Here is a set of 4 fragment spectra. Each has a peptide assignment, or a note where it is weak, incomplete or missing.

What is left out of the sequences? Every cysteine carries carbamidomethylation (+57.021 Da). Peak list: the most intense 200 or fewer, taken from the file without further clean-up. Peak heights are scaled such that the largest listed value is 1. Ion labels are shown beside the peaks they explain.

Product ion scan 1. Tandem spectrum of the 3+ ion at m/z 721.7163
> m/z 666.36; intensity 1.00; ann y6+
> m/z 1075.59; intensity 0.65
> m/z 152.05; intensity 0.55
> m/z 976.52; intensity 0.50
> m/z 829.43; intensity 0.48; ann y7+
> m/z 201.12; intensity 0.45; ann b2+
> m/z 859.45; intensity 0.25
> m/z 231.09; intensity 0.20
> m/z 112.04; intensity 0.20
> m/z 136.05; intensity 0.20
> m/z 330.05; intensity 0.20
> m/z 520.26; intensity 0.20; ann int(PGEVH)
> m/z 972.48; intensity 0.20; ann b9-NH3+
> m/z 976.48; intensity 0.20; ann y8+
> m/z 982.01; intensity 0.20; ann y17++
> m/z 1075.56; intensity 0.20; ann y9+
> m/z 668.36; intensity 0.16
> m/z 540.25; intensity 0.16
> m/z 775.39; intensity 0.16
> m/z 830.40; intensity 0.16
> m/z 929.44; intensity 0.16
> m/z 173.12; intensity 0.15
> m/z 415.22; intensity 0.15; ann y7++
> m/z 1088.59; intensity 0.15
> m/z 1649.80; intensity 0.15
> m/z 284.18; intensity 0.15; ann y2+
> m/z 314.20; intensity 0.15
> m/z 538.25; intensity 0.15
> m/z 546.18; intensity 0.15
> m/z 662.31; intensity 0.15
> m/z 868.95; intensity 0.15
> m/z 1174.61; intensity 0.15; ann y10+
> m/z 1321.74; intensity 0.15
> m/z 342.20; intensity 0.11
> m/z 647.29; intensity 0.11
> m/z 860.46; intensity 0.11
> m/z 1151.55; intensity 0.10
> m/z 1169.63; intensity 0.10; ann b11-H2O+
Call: TVILNEGDFVVFYPGEVHK 90%
Calculated monoisotopic mass: 2162.1048 Da
Protein's organism: Escherichia coli

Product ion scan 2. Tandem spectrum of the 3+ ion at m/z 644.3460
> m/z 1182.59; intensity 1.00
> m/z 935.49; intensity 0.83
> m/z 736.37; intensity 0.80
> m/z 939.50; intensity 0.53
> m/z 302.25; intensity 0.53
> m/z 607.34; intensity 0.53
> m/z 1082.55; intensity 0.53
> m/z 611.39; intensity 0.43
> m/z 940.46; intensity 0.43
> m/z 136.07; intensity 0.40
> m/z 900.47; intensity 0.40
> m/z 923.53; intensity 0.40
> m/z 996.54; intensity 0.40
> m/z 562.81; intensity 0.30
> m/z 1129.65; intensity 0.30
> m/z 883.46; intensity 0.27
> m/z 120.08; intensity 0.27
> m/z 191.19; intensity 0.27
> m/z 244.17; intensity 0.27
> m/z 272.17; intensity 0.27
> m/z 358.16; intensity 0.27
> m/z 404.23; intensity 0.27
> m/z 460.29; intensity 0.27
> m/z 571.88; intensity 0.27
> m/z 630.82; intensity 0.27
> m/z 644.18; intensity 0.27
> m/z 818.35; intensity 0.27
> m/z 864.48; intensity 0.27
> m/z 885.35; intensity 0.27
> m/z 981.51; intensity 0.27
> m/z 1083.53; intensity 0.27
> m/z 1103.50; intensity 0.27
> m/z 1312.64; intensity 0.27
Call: no reliable match

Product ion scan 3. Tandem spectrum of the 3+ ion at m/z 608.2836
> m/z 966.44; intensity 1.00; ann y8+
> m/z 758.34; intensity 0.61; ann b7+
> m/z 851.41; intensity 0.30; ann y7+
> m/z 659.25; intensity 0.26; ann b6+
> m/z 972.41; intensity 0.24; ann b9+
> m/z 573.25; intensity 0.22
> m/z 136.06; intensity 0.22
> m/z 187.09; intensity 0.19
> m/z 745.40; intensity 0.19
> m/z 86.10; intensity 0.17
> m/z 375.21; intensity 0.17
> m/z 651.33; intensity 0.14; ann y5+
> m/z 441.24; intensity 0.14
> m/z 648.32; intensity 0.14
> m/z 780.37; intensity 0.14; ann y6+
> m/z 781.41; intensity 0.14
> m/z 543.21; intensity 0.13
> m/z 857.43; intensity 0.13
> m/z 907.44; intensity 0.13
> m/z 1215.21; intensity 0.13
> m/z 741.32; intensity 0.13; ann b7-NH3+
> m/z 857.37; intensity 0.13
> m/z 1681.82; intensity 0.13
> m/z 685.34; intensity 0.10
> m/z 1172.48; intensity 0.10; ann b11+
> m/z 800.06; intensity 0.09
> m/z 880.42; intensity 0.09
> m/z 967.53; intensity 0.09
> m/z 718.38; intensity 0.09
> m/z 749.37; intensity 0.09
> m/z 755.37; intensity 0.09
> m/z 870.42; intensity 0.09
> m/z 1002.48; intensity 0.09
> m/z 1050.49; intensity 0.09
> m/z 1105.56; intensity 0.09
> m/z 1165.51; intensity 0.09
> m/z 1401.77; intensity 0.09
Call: NAKDDDVVDAEFEEVK 90%
Calculated monoisotopic mass: 1821.8269 Da
Protein's organism: Escherichia coli

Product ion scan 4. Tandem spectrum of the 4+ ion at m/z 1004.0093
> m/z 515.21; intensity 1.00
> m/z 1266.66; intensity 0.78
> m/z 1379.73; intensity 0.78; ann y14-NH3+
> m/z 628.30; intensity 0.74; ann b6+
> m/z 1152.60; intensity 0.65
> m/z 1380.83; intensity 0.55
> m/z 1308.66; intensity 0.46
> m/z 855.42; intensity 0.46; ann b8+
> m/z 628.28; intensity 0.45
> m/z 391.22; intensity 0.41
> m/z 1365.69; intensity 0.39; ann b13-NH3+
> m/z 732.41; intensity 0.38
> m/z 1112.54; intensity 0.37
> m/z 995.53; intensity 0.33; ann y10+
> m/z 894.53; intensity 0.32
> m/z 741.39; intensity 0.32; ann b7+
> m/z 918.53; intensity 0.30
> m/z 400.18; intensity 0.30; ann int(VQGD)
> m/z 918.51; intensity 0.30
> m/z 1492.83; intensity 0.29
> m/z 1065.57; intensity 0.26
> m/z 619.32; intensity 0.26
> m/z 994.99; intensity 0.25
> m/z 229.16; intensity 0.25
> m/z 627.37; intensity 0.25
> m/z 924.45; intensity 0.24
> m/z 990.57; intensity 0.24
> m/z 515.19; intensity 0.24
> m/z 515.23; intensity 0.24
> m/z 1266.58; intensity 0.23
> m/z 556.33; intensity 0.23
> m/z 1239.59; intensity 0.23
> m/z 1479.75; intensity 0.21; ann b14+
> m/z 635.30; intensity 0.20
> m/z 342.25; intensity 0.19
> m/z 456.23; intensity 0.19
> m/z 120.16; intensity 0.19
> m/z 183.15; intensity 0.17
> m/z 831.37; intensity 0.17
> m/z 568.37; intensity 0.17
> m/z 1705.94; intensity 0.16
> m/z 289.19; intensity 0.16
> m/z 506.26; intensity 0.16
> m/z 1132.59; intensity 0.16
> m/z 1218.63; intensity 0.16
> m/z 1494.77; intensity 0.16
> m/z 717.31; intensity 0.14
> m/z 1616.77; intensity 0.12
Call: VEVQGDLNNALTQPQNQQQLNNVAVNSTLPTEPATVAP 50%

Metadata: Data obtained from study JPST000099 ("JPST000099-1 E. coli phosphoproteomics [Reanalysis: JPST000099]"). Sample origin: Escherichia coli. The proteins were cleaved with trypsin. Instrument: TripleTOF 5600.